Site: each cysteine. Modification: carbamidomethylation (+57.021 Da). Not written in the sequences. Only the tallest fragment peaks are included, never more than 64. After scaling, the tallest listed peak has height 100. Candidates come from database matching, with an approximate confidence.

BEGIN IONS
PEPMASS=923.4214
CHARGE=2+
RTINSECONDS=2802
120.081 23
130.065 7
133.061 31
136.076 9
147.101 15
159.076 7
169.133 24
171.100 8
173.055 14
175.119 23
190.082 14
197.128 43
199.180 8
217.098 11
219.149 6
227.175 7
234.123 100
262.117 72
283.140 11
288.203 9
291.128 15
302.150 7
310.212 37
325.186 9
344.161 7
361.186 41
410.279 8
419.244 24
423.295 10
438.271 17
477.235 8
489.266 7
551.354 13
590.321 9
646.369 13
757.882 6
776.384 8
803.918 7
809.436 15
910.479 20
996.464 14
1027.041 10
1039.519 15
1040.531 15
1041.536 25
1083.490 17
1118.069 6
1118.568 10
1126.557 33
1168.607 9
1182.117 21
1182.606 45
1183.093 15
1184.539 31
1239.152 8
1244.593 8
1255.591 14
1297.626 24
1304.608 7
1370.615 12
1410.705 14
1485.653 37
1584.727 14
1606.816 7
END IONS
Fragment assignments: 175.119 -> y1 +R, 288.203 -> y2 +L, 419.244 -> y3 +M, 646.369 -> y5 +NI, 809.436 -> y6 +Y, 910.479 -> y7 +T, 1039.519 -> y8 +E, 1126.557 -> y9 +S, 1255.591 -> y10 +E, 1370.615 -> y11 +D, 1485.653 -> y12 +D, 1584.727 -> y13 +V, 262.117 -> b2 +NF, 361.186 -> b3 +V, 344.161 -> b3-NH3, 234.123 -> a2, 120.081 -> immonium F, 136.076 -> immonium Y, 1040.531 -> y8 13C
Candidate: NFVDDESETYNIMLR, near certain
Modifications: none; Monoisotopic mass: 1844.8251 Da; Precursor error: +1.7 ppm; Backbone bonds with an ion: 12 of 14; Residues the ladder does not order: N1-F2, N11-I12

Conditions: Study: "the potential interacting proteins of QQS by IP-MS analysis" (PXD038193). The sample was taken from Arabidopsis thaliana. Sample conditions: material: anthers; time: flower stage 12-15; genotype: QQS overexpression (35S:QQS-GFP); extract: anti-GFP immunoprecipitation. Digest: trypsin. The fragmentation method was HCD, and the measurements were made on LTQ.